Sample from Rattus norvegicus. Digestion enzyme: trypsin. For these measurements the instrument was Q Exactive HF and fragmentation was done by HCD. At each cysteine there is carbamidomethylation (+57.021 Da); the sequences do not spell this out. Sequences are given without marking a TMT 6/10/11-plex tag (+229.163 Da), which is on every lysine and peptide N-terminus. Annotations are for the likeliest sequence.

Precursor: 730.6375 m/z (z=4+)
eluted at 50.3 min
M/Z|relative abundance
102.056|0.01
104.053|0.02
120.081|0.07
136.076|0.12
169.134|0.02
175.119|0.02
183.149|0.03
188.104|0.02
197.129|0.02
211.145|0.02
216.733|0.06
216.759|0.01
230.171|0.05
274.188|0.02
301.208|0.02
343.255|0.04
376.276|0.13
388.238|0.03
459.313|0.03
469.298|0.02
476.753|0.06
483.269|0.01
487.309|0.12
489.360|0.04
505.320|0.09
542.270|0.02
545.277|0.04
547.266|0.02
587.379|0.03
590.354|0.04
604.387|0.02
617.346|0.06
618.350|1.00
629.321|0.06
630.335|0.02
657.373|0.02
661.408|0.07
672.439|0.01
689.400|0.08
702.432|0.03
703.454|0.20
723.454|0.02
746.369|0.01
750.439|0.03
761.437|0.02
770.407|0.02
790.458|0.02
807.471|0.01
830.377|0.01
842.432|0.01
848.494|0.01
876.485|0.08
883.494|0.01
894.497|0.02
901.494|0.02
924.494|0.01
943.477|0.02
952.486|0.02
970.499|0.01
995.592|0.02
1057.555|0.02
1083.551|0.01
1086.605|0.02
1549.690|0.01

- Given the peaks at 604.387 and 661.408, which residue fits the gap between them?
  The difference is 57.021, which corresponds to glycine (G), residue mass 57.021.

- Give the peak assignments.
  y1 +K (376.28) | y2 +E (505.32) | y3 +V (604.39) | y4 +G (661.41) | y5 +E (790.46) | b1 +I (343.26) | b3 +PF (587.38) | b4 +Y (750.44) | b5 +G (807.47) | b6 +S (894.50) | b7 +Y (1057.56) | b11 (1549.69) | y2-H2O (487.31) | b6-H2O (876.49) | E immonium (102.06) | M immonium (104.05) | F immonium (120.08) | Y immonium (136.08) | intact tag (230.17)

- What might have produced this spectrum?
  IPFYGSYTEM(ox)DPVIIASEGVEK
Match confidence: confident

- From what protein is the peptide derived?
  Signal recognition particle subunit SRP54 (Srp54, Q6AYB5), residues 157 to 178.

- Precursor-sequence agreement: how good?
  Error in ppm: +6.2 (calculated m/z 730.6330).

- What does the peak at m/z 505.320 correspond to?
  Peak m/z 505.320 -> y2: the last 2 residues (EK), charge 1+.

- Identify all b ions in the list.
  b1, b3, b4, b5, b6, b7 and b11.